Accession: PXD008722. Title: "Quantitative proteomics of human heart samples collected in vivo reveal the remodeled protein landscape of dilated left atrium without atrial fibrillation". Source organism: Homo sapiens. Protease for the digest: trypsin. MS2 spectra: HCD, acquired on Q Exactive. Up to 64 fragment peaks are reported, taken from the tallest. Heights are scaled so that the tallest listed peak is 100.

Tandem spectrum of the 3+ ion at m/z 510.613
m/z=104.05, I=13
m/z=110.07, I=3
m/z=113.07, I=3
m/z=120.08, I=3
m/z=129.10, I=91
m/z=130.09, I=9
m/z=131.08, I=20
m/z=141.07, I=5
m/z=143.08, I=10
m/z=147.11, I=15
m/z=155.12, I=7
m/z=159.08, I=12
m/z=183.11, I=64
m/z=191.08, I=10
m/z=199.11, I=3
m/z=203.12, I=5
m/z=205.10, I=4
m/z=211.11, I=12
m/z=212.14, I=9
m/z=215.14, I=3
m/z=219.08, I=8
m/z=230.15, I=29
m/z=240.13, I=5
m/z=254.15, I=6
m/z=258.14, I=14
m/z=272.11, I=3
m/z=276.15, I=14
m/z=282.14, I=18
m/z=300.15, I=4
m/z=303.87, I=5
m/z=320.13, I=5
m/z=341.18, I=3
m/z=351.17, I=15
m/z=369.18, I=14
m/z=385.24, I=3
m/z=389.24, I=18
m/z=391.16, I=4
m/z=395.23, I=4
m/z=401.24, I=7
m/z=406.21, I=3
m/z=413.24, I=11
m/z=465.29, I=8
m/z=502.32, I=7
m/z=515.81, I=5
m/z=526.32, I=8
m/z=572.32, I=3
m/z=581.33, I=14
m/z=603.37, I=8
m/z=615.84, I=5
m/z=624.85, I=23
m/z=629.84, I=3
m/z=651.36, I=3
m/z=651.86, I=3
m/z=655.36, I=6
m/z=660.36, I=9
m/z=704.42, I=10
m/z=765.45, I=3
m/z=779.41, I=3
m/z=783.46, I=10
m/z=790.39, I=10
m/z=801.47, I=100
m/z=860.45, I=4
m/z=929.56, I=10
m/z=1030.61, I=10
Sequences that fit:
1. [Gln->pyro-Glu]-QVASMTKPTTIIEK (very strong, 99%)
Monoisotopic mass: 1528.8171 Da
Explained intensity: 89%
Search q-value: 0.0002
Organism: Homo sapiens
Explained peaks:
  147.11 y1
  276.15 y2
  389.24 y3
  502.32 y4
  603.37 y5
  704.42 y6
  801.47 y7
  401.24 y7++
  929.56 y8
  465.29 y8++
  1030.61 y9
  515.81 y9++
  581.33 y10++
  624.85 y11++
  660.36 y12++
  211.11 b2
  282.14 b3
  369.18 b4
  129.10 y1-H2O
  130.09 y1-NH3
  258.14 y2-H2O
  783.46 y7-H2O
  572.32 y10-H2O++
  615.84 y11-H2O++
  651.36 y12-H2O++
  351.17 b4-H2O
  183.11 a2
  254.15 a3
  341.18 a4
  131.08 int AS-CO
  141.07 int AS-H2O
  159.08 int AS
  191.08 int SM-CO
  199.11 int PT
  212.14 int TK-H2O
  215.14 int TI
  219.08 int SM
  230.15 int TK
  300.15 int PTT
  320.13 int SMT
  391.16 int ASMT
  413.24 int PTTI
  526.32 int PTTII
  655.36 int PTTIIE
  104.05 Imm-M
  651.86 y12-H2O++ M+1